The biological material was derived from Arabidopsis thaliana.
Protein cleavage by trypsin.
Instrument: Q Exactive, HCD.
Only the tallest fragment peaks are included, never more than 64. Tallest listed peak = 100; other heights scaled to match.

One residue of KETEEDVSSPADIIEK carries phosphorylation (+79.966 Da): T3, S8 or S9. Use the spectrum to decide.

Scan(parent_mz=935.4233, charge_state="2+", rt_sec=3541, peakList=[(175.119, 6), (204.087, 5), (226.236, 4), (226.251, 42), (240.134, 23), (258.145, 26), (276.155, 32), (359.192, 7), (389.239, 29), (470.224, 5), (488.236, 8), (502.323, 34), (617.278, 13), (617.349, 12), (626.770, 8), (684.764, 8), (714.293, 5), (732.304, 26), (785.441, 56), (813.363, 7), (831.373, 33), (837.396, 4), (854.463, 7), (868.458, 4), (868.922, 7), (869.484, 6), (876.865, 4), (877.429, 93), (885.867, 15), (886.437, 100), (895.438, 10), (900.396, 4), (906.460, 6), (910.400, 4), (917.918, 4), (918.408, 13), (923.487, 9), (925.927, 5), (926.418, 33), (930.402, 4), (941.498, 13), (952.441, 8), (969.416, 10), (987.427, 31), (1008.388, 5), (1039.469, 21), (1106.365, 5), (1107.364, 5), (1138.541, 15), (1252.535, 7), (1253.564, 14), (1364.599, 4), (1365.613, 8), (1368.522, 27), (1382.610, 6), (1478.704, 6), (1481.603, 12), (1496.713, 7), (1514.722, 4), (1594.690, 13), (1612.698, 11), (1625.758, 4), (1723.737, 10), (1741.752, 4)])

The site of modification is S9; the peptide is KETEEDVSS[Phospho]PADIIEK. The signal assigned to b8 at 918.408 and y8 at 952.441 is compatible with S9 and not with S8. Looking at b7 at 831.373, y9 at 1039.469 and y10 at 1138.541, the match is with S9, not with T3.

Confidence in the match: almost certain, 99%
Marked peaks:
886.437: prec-H3PO4^2
785.441: y7
502.323: y4
831.373: b7
926.418: prec-H2O^2
276.155: y2
987.427: b9-H3PO4
389.239: y3
1368.522: b12
258.145: b2
732.304: b6
240.134: b2-H2O
1039.469: y9
1138.541: y10
1253.564: y11
941.498: y9-H3PO4
1594.690: b14
617.278: b5
918.408: b8
1481.603: b13
617.349: y5
1612.698: y14
1723.737: b15
952.441: y8
684.764: b12^2
488.236: b4
1496.713: b14-H3PO4
813.363: b7-H2O
854.463: y8-H3PO4
359.192: b3
1382.610: y12
714.293: b6-H2O
470.224: b4-H2O
1625.758: b15-H3PO4
1514.722: y14-H3PO4
1741.752: y15
1364.599: y12-H2O
900.396: b8-H2O